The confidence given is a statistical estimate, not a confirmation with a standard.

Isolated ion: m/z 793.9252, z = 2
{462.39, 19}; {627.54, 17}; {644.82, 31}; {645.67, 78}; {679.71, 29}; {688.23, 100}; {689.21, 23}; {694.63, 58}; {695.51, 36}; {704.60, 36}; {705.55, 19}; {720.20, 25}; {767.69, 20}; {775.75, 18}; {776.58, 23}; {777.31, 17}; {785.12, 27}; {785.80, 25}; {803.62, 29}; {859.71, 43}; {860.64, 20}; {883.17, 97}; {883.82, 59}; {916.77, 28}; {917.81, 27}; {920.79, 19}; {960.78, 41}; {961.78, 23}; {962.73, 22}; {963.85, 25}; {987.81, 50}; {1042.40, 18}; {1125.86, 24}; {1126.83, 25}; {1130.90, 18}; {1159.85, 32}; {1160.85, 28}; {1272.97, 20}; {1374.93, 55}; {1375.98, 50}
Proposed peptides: {"IVSQNEIVELWEK": 0.99}
Modifications: none; Monoisotopic mass: 1585.8352 Da; Error: +0.4 ppm; Matched intensity: 41%; Bonds covered: 7 of 12; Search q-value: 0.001; Observed mass: 1585.836 Da; Peptide ends: one end was not made by the enzyme; Order not shown by the fragments: I1-V2, N5-E6, E9-L10, W11-K13
Peak annotations: 462.39 is y3+, 704.60 is y5+, 803.62 is y6+, 916.77 is y7+, 1159.85 is y9+, 644.82 is y10++, 1374.93 is y11+, 688.23 is y11++, 883.82 is b8+, 1125.86 is b10+, 767.69 is b7-NH3+, 785.12 is precursor-H2O++, 705.55 is y5+ iso1, 1160.85 is y9+ iso1, 1375.98 is y11+ iso1

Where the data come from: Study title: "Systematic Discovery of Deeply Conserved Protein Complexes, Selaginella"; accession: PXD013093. Sample from Selaginella moellendorffii. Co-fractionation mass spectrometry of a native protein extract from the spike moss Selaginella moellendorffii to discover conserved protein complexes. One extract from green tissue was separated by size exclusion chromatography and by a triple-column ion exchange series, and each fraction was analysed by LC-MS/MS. Experimental condition: run type: fraction series; material: green tissue; extract: native protein extract, size exclusion chromatography; fraction: SEC fraction 26. Enzyme used for proteolysis: trypsin. The instrument used was Orbitrap Fusion Lumos. The fragment scans are low resolution (about ±0.5 m/z).